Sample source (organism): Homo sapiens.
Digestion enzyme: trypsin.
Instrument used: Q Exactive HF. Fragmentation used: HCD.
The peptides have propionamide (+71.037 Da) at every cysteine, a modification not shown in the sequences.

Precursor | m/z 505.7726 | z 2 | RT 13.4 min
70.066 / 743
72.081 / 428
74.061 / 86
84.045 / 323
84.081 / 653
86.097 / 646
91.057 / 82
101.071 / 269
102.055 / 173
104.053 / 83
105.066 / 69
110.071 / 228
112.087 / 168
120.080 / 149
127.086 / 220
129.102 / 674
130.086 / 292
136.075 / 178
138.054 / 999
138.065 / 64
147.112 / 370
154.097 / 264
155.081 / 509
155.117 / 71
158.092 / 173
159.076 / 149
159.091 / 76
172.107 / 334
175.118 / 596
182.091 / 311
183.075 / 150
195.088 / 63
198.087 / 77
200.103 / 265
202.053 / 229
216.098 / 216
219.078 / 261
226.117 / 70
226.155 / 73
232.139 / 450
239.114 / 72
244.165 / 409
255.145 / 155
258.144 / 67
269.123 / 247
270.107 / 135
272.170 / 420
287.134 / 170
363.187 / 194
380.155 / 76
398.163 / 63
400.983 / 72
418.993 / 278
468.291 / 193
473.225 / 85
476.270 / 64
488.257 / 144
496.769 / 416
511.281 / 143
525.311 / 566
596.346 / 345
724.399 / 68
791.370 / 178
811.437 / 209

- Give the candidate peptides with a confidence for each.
  QASQAGPVPR, 99%

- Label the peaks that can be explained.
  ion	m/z
y1	175.118
y2	272.170
y4	468.291
y5	525.311
y6	596.346
y7	724.399
y8	811.437
b2	200.103
b3	287.134
y1-NH3	158.092
y2-NH3	255.145
b2-H2O	182.091
b2-NH3	183.075
b3-H2O	269.123
b3-NH3	270.107
b4-NH3	398.163
a1	101.071
a2	172.107
p-H2O++	496.769
int AGP	226.117
imm. P	70.066
imm. V	72.081
imm. Q-NH3	84.045
imm. R-NH3	112.087

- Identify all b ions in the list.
  b2 and b3.

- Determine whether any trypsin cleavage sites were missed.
  Count: 0.

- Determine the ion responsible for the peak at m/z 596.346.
  You are looking at y6 at m/z 596.346, which corresponds to the last 6 residues (AGPVPR), charge 1+.

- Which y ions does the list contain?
  y1, y2, y4, y5, y6, y7 and y8.